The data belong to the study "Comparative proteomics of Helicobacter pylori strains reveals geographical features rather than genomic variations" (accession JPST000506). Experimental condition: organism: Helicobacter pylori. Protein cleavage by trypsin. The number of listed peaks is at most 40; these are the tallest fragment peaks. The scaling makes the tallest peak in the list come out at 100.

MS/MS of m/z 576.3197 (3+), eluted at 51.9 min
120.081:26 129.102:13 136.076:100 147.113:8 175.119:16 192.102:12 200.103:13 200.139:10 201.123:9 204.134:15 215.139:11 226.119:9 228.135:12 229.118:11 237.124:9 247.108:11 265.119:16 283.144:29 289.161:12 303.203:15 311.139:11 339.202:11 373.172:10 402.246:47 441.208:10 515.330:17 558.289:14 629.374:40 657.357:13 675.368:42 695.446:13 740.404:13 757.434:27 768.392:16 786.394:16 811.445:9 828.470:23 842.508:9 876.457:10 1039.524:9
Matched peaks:
175.119: y1
289.161: y2
402.246: y3
441.208: b5-H2O
515.330: y4
558.289: b6
629.374: y5
657.357: b7
740.404: y6-NH3
757.434: y6
768.392: b8-H2O
786.394: b8
811.445: y7-NH3
828.470: y7
What it could be:
1) TGTAQVVEIAQNIINR	very high, 99%
Error: -0.0 ppm | Cleavages seen: 10 of 15 | Residues the ladder does not order: T1-V6